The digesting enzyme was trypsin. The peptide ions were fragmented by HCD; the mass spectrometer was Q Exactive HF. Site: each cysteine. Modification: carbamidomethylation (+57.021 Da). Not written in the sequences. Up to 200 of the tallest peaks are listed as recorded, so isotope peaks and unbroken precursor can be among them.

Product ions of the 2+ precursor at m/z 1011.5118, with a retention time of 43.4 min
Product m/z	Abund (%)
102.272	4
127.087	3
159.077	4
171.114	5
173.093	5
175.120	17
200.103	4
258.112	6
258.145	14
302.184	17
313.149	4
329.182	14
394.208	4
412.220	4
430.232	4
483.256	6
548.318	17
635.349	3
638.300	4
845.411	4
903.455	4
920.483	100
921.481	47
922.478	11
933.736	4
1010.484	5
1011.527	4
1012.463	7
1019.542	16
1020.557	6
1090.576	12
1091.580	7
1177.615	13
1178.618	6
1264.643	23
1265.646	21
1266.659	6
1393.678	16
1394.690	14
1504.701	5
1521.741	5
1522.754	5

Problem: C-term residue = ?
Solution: It is arginine (R).

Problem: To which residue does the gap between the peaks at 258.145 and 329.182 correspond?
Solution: The observed gap, 71.037, agrees with the residue mass of alanine (A), 71.037.

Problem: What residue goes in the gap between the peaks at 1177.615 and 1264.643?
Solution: A residue mass of 87.032, that of serine (S), matches the observed gap of 87.028.

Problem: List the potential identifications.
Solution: SAVATAQESSAVPTSSPLYR, probability 0.99

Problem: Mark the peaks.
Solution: 159.077 -> b2, 171.114 -> int AV, 173.093 -> int AT, 175.120 -> y1, 200.103 -> int AQ, 258.145 -> b3, 329.182 -> b4, 412.220 -> b5-H2O, 430.232 -> b5, 483.256 -> b6-H2O, 548.318 -> y4, 635.349 -> y5, 845.411 -> b9, 903.455 -> y8-NH3, 920.483 -> y8, 921.481 -> y8 iso1, 922.478 -> y8 iso2, 1019.542 -> y9, 1090.576 -> y10, 1091.580 -> y10 iso1, 1177.615 -> y11, 1178.618 -> y11 iso1, 1264.643 -> y12, 1265.646 -> y12 iso1, 1266.659 -> y12 iso2, 1393.678 -> y13, 1394.690 -> y13 iso1, 1504.701 -> y14-NH3, 1521.741 -> y14, 1522.754 -> y14 iso1